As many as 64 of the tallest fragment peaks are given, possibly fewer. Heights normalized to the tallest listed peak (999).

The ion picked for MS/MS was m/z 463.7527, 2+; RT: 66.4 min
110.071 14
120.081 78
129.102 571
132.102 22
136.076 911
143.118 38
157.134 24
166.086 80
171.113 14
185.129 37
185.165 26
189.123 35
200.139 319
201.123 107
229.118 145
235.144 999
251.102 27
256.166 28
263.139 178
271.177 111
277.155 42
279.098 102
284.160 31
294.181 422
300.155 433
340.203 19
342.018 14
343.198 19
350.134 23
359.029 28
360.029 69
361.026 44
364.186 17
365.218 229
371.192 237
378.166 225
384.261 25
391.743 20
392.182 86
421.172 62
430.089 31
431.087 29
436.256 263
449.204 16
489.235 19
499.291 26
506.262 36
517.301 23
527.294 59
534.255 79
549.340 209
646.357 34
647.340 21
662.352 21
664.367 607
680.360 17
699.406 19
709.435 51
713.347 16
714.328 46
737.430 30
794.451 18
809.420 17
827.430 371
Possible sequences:
#1 VYDIAAKF | near certain, 99%
PTMs: none; Formula: C45H67N9O12; Share of listed intensity explained: 80%; Bond coverage: 7 of 7; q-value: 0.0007; Species: Homo sapiens
Peak assignments: 166.086 y1 +F | 294.181 y2 +K | 365.218 y3 +A | 436.256 y4 +A | 549.340 y5 +I | 664.367 y6 +D | 827.430 y7 +Y | 263.139 b2 +VY | 378.166 b3 +D | 277.155 y2-NH3 | 646.357 y6-H2O | 647.340 y6-NH3 | 809.420 y7-H2O | 235.144 a2 | 157.134 int IA-CO | 185.129 int IA | 200.139 int AK | 201.123 int DI-CO | 229.118 int DI | 251.102 int YD-CO | 256.166 int IAA | 271.177 int AAK | 279.098 int YD | 300.155 int DIA | 371.192 int DIAA | 384.261 int IAAK | 392.182 int YDI | 120.081 imm F | 136.076 imm Y

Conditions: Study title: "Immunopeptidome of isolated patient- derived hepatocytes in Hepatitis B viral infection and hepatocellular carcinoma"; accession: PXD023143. Taxonomy: Homo sapiens. The sample: extract: HLA-I bound peptides (immunoprecipitation). Digestion enzyme: none used. How were the spectra acquired? On Orbitrap Fusion Lumos, using HCD.